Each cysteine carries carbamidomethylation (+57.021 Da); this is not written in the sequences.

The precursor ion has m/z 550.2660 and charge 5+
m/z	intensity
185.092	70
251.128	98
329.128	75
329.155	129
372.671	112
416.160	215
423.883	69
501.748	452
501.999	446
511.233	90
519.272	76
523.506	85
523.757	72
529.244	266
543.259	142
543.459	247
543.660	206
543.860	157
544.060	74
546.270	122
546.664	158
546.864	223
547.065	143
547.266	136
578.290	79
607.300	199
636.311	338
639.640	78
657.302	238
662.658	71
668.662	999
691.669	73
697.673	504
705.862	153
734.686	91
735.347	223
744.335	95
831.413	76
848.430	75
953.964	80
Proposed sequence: PACSLQSPSSAGGHPKAHELSEACLR [near certain, 99%]
Modifications: only the fixed ones; Elemental formula: C113H183N37O39S2; Monoisotopic mass: 2746.2915 Da; Explained intensity: 62%; Backbone bonds with an ion: 13 of 25
What each peak is:
185.092 → internal SP
329.128 → b3
416.160 → b4
511.233 → b5-H2O
519.272 → y4
529.244 → b5
546.664 → p-H2O^5
546.864 → p-NH3^5
547.065 → p-NH3^5 iso1
547.266 → p-NH3^5 iso2
578.290 → y16+++
607.300 → y17+++
636.311 → y18+++
657.302 → b6
668.662 → y19+++
697.673 → y20+++
705.862 → y12++
735.347 → y6
744.335 → b7
831.413 → y15++
848.430 → y7
953.964 → y18++

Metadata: The spectra were recorded with HCD fragmentation. Sample: chemically synthesised peptides.